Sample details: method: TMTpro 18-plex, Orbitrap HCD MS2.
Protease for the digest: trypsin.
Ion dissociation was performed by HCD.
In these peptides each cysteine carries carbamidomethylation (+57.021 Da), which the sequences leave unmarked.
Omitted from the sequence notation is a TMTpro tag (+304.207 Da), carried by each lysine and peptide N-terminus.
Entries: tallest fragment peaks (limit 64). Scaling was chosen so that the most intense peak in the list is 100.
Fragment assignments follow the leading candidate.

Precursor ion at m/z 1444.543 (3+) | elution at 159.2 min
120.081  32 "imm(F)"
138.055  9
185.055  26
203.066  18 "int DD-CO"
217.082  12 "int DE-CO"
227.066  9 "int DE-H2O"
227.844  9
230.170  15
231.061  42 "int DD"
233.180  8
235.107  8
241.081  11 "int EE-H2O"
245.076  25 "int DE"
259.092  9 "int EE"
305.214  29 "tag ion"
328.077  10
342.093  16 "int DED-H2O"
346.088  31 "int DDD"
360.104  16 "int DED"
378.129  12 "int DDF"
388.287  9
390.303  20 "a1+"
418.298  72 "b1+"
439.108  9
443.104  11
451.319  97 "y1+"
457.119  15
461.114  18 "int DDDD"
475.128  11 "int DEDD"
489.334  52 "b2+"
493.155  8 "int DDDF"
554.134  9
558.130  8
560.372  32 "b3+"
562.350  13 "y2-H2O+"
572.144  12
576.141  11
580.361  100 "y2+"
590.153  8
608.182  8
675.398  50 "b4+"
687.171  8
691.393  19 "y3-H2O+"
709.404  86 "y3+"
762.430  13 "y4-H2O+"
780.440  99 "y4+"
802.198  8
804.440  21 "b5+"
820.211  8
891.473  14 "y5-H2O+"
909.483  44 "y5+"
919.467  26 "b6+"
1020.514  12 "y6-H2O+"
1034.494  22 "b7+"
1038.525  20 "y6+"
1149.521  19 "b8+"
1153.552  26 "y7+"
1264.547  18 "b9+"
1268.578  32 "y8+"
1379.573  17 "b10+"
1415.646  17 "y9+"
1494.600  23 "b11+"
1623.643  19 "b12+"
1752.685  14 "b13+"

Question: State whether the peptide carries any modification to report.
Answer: No, nothing to report.

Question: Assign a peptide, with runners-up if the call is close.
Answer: LAADEDDDDDDEEDDDEDDDDDDFDDEEAEEK (99%)

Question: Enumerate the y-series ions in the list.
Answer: y1, y2, y3, y4, y5, y6, y7, y8 and y9.

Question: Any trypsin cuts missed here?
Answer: None were missed.

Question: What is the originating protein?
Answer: Nucleophosmin (NPM1, P06748), residues 158 to 189.